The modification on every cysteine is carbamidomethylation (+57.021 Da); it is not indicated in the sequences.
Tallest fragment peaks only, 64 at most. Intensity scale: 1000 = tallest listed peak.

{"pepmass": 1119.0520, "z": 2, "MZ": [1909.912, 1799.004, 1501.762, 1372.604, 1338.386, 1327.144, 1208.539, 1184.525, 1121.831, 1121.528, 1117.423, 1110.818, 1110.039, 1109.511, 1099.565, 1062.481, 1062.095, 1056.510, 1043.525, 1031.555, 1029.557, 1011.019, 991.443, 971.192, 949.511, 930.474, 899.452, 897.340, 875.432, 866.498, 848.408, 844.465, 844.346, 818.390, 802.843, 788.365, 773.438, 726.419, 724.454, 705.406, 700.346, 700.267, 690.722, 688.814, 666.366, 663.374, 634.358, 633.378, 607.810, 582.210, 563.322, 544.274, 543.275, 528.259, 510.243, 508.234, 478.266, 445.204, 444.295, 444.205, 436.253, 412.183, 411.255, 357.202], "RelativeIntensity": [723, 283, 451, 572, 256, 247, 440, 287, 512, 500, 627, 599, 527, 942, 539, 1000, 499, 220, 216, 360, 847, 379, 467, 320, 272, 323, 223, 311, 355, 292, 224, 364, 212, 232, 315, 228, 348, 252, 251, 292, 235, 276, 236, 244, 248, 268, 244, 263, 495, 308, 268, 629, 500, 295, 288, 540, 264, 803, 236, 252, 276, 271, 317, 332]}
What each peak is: y7 at 818.390; y11 at 1208.539; y18^2 at 1011.019; b4 at 444.205; b5 at 543.275; b8 at 866.498; b9 at 1029.557; prec-H2O^2 at 1110.039
Top candidate: SELNVPILYFAGDDEGIQEK
Confidence: moderate
Lower-ranked matches: none in contention

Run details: Sample organism: Mus musculus. The sample: material: sperm from caudal epididymis; time: 8 weeks old; multiplexed genotypes: Tmem232 knockout and wild type. The proteins were cleaved with trypsin. MS used: timsTOF Pro. Where isotope peaks gave a fragment's charge, it was converted to its singly charged m/z.